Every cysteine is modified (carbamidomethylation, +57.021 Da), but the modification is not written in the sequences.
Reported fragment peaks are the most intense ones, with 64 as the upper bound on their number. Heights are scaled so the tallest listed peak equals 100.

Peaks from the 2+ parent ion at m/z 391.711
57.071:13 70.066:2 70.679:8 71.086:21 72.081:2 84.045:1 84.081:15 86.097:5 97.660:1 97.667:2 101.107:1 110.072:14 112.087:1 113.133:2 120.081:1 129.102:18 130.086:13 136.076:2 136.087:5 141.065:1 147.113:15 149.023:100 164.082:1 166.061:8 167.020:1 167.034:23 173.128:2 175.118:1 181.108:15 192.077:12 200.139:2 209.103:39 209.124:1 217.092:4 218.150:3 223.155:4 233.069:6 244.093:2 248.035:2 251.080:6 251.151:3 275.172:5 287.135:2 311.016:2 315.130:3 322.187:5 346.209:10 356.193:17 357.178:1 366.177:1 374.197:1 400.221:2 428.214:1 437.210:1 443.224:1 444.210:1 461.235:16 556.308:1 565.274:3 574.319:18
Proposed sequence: AHLDAGAK
Probability correct: 50%
Alternative assignments: AHIDAGAK, 50%
The I/L forms fit the peaks equally well.
Measured neutral mass: 781.407 Da
Fragment ions, assuming the first:
84.081 → immonium K-NH3
86.097 → immonium L/I
101.107 → immonium K
110.072 → immonium H
129.102 → y1-H2O
130.086 → y1-NH3
147.113 → y1
181.108 → a2
200.139 → y2-H2O
209.103 → b2
218.150 → y2
244.093 → internal DAG
275.172 → y3
315.130 → internal DAGA
322.187 → b3
346.209 → y4
356.193 → y7++
357.178 → internal LDAG
366.177 → internal HLD
437.210 → b4
443.224 → y5-H2O
444.210 → y5-NH3
461.235 → y5
556.308 → y6-H2O
565.274 → b6
574.319 → y6

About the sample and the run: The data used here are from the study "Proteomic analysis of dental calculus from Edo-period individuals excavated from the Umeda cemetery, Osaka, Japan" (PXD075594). Recorded for this sample: organism: Homo sapiens; material: dental calculus (archaeological). Peptides were generated by digestion with trypsin. Mass spectrometer: Q Exactive Plus. Fragmentation method: HCD.